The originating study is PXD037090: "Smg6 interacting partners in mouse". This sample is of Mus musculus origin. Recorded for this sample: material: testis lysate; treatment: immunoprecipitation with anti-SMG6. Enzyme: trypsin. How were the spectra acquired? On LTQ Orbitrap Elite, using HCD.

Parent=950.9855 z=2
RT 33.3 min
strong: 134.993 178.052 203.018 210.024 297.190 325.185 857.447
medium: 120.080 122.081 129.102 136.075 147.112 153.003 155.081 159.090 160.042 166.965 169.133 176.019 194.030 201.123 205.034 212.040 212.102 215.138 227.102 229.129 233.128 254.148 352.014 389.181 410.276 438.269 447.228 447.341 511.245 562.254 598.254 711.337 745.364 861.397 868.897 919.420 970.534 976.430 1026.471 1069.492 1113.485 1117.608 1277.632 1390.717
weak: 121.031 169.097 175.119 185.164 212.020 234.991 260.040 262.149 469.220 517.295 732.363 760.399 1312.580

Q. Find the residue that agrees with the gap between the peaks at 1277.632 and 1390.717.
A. Gap of 113.085 observed, consistent with residue mass 113.084 for leucine or isoleucine (L/I).

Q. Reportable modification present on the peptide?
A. Yes, the peptide bears carbamidomethylation on C8.

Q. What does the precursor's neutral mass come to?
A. In daltons, 1899.956, from (m/z − 1.00728) × 2.

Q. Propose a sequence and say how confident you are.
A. GEPGGILC[Carbamidomethyl]FLPGWQEIK (secure)

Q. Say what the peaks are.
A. imm(F) = 120.08, y1-H2O = 129.10, y1 = 147.11, imm(W) = 159.09, int(PGG) = 212.10, int(PGGI) = 325.19, int(PGGIL) = 438.27, int(PGWQ) = 469.22, b6 = 511.25, y4 = 517.30, y6 = 760.40, y7 = 857.45, y8 = 970.53, y9 = 1117.61, y10 = 1277.63, y11 = 1390.72

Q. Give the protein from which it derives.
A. ATP-dependent RNA helicase DHX30 (Dhx30, Q99PU8), residues 689 to 705.

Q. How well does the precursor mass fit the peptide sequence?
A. The mass error is +0.6 ppm, as the calculated m/z is 950.9849.

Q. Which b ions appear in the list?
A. b6.